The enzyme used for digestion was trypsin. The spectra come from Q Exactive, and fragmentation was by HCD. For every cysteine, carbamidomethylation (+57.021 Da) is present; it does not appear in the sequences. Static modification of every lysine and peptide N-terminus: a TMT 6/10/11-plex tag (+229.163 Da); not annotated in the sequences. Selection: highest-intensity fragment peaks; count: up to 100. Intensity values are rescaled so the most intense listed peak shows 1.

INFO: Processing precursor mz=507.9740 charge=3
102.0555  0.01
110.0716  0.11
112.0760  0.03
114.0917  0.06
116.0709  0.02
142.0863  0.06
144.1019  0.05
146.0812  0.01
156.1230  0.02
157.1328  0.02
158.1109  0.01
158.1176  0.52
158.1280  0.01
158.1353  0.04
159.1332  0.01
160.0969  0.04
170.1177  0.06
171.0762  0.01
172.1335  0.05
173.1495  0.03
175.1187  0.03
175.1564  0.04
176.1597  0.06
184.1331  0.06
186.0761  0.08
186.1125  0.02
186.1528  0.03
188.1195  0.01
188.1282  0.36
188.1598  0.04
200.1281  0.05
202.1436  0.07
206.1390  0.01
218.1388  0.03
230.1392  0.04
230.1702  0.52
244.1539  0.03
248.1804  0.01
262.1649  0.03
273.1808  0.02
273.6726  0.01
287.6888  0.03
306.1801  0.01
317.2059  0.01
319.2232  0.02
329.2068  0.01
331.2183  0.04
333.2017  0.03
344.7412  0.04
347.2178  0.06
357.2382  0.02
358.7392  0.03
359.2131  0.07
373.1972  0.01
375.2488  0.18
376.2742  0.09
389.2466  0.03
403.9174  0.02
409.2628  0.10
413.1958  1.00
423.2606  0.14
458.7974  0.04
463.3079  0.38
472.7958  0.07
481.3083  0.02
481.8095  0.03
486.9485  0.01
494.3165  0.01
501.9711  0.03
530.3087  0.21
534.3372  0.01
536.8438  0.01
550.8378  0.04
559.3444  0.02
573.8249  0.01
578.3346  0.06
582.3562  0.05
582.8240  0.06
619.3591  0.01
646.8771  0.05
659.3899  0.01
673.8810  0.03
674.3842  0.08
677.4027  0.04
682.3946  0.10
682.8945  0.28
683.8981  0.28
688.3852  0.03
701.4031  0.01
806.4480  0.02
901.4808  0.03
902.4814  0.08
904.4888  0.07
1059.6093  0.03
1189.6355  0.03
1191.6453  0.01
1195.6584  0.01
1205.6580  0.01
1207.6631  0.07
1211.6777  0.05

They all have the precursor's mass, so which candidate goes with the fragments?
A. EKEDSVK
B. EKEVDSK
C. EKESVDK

B; EKEVDSK. In terms of matched b and y ions, the counts are 8 for A, 13 for B and 8 for C.

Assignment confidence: very high, 99%
Peak labels: [(376.2742, "y1"), (463.3079, "y2"), (578.3346, "y3"), (677.4027, "y4"), (806.4480, "y5"), (582.3562, "y6^2"), (359.2131, "b1"), (358.7392, "b2^2"), (423.2606, "b3^2"), (472.7958, "b4^2"), (1059.6093, "b5"), (530.3087, "b5^2"), (573.8249, "b6^2"), (659.3899, "y4-H2O"), (331.2183, "a1"), (501.9711, "p-H2O^3"), (102.0555, "imm. E"), (230.1702, "whole tag")]